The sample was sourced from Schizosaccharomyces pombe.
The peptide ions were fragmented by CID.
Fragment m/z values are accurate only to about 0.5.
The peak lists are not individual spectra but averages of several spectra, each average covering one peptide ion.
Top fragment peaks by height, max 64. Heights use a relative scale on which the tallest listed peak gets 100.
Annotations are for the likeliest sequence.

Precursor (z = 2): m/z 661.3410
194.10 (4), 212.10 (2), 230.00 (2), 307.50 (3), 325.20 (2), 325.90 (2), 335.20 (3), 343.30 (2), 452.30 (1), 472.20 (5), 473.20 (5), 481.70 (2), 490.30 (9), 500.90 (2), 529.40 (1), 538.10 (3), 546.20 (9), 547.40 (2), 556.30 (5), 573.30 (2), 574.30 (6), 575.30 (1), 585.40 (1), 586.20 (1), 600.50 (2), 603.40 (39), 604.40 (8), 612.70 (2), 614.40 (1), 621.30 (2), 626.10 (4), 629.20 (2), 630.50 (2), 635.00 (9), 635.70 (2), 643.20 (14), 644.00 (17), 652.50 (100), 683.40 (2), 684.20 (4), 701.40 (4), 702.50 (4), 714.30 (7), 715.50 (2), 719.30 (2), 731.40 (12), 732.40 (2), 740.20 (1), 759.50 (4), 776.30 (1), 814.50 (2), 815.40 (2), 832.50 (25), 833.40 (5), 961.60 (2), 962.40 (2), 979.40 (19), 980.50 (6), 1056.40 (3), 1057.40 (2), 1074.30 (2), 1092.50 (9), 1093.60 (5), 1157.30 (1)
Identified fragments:
- 335.20: y3+
- 472.20: b4-H2O+
- 490.30: b4+
- 546.20: y5+
- 574.30: b5-NH3+
- 575.30: b5-NH3+ 13C
- 603.40: y6+
- 604.40: y6+ 13C
- 652.50: precursor-H2O++
- 701.40: b6-H2O+
- 714.30: y7-NH3+
- 719.30: b6+
- 731.40: y7+
- 732.40: y7+ 13C
- 759.50: b7-NH3+
- 832.50: y8+
- 833.40: y8+ 13C
- 961.60: y9-H2O+
- 979.40: y9+
- 980.50: y9+ 13C
- 1056.40: b10-H2O+
- 1057.40: b10-H2O+ 13C
- 1092.50: y10+
- 1093.60: y10+ 13C
Peptide: QTIFTQGPNSTK
ID confidence: 99%
Intensity explained: 70%
Bonds covered: 7 of 11
Protein match: Uncharacterized helicase C694.02 (SPAC694.02, Q9P7T8)
Residues the ladder does not order: Q1-T2, P8-N9, S10-K12